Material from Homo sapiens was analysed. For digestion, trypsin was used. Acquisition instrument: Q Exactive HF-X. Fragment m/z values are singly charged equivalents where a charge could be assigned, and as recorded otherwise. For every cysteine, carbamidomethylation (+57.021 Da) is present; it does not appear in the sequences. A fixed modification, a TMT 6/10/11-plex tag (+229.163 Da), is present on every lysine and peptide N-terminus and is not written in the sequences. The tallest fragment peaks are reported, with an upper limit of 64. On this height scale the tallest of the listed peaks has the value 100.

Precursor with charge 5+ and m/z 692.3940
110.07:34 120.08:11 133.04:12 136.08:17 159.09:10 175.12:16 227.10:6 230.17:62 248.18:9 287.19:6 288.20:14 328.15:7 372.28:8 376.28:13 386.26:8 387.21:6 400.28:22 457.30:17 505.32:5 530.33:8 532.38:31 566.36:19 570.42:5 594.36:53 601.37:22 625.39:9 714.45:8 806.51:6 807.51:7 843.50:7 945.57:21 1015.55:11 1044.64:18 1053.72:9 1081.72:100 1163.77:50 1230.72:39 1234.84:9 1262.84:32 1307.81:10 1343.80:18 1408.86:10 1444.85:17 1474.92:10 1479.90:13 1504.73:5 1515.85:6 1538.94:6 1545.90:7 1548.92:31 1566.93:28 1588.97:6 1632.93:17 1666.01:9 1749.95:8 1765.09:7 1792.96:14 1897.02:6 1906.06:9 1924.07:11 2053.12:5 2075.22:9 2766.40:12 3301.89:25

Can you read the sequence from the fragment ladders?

With m/z 692.3940 and charge 5+, the precursor has a neutral mass of 3456.934 Da.

y ions read from the C-terminal end; the starting point is water plus a proton (19.018):
y1 175.12: +156.10 = R
y2 532.38: +357.26 = K(+229.16)
y(n) 945.57: +413.19 = a stretch of undetermined residues
y(n) 1044.64: +99.07 = V
y(n) 1230.72: +186.08 = W
y(n) 1343.80: +113.08 = L/I
y(n) 1444.85: +101.05 = T
y(n) 1545.90: +101.05 = T
y(n) 1632.93: +87.03 = S
y(n) 1792.96: +160.03 = C(+57.02)
Interval from the last y ion to the full peptide (MH+): 1664.98 = a stretch of undetermined residues

b series, N-terminal residue first, counted from a proton (1.007):
b1 287.19: +286.18 = G with the terminal +229.16
b2 400.28: +113.09 = L/I
b4 625.39: +225.11 = possibly P + Q
b6 1081.72: +456.33 = possibly K(+229.16) + V
b8 1307.81: +226.09 = possibly E + P
b9 1408.86: +101.05 = T
b10 1479.90: +71.04 = A
b11 1566.93: +87.03 = S
b12 1666.01: +99.08 = V

Putting the steps together: GL<gap 225.11><gap 456.33><gap 226.09>TASVCSTTLWV<gap 413.19>KR. This is not a full sequence. Each L may be isoleucine.

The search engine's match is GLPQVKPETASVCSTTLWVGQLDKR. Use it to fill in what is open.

225.11 = PQ (calculated 225.111)
456.33 = VK(+229.16) (calculated 456.326)
226.09 = PE (calculated 226.095)
413.19 = GQLD (calculated 413.191)
Its calculated mass is 3456.937 Da, and the precursor gives 3456.934.

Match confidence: very strong
Identified fragments: 1081.72 b6; 230.17 cleaved tag; 1230.72 y8; 532.38 y2; 1548.92 b11-H2O; 1566.93 b11; 400.28 b2; 945.57 y6; 1044.64 y7; 1343.80 y9; 1632.93 y12; 1444.85 y10; 175.12 y1; 1792.96 y13; 1479.90 b10; 133.04 imm(C(cam)); 159.09 imm(W); 1307.81 b8; 1408.86 b9; 1666.01 b12; 625.39 b4; 1053.72 a6; 372.28 a2; 328.15 internal PET; 1545.90 y11; 227.10 internal PE; 1538.94 a11; 287.19 b1